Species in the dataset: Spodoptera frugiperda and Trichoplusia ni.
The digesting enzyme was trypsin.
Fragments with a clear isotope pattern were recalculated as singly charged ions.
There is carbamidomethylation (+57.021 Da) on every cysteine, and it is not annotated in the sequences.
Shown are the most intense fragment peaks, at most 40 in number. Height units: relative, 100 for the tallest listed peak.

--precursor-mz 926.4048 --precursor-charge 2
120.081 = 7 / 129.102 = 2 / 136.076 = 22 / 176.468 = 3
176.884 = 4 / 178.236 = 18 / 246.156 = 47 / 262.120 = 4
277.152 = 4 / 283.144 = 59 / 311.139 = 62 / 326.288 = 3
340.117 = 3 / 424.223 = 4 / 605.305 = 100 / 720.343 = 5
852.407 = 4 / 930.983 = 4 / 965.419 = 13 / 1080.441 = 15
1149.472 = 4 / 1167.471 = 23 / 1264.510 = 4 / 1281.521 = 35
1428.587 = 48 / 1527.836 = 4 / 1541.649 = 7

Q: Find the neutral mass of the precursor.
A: Result 1850.795 Da; calc: (m/z − 1.00728) × 2.

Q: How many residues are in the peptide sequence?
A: Residues: 15.

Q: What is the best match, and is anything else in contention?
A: FYIFNSDNMDPFDAR, 0.99

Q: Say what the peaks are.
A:
120.081,F immonium
136.076,Y immonium
246.156,y(2)
262.120,internal FN
283.144,a(2)
311.139,b(2)
424.223,b(3)
605.305,y(5)
965.419,y(8)
1080.441,y(9)
1149.472,y(10)-H2O
1167.471,y(10)
1281.521,y(11)
1428.587,y(12)

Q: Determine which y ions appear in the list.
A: y2, y5, y8, y9, y10, y11 and y12.

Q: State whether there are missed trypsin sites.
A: There are none.

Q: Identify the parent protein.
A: Neuronal acetylcholine receptor subunit alpha-5-like (LOC113499282, A0A7E5W4S5, Trichoplusia ni), residues 289 to 303.